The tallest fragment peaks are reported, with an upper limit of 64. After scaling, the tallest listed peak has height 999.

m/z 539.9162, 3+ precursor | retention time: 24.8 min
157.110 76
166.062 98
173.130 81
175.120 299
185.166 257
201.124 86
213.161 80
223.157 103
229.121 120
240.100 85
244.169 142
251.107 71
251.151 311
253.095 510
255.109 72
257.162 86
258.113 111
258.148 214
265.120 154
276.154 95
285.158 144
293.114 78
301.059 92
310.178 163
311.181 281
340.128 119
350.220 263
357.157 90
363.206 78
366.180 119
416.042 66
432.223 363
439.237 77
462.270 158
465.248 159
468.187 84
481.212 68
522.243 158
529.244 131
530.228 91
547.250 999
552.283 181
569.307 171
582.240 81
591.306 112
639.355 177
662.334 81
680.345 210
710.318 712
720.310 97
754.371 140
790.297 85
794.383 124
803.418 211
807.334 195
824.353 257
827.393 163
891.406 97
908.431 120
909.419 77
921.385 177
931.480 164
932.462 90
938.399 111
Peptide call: VIHDSQNNYDREQ
Est. probability: 0.99
Other possibilities: -
Calculated monoisotopic mass: 1616.7179 Da
Precursor mass error: +5.5 ppm
Matched intensity: 57%
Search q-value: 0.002
Taxon: Bombyx mori
Neutral mass: 1616.727 Da
Peptide ends: one end was not made by the enzyme
Residues the ladder does not order: V1-I2, R11-Q13
Fragment assignments: a(2) (185.17); b(2) (213.16); internal-IH-CO (223.16); internal-IH (251.15); internal-HD (253.10); y(2)-H2O (258.11); y(4)-H2O 2+ (265.12); internal-HDS (340.13); b(3) (350.22); internal-IHD (366.18); y(3) (432.22); b(4) (465.25); internal-HDSQ (468.19); y(4)-H2O (529.24); y(4)-NH3 (530.23); y(4) (547.25); b(5) (552.28); b(6)-H2O (662.33); b(6) (680.35); y(5) (710.32); b(7) (794.38); y(6)-NH3 (807.33); y(6) (824.35); b(8)-NH3 (891.41); b(8) (908.43); y(7)-NH3 (921.39); y(7) (938.40)

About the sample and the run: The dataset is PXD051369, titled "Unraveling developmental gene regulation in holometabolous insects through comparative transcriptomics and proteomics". Organism of origin: Bombyx mori. Recorded for this sample: material: whole animal; time: egg, freshly laid (white); stage: egg. Enzyme: trypsin. Fragment spectra were generated by HCD and measured on Orbitrap Exploris 480.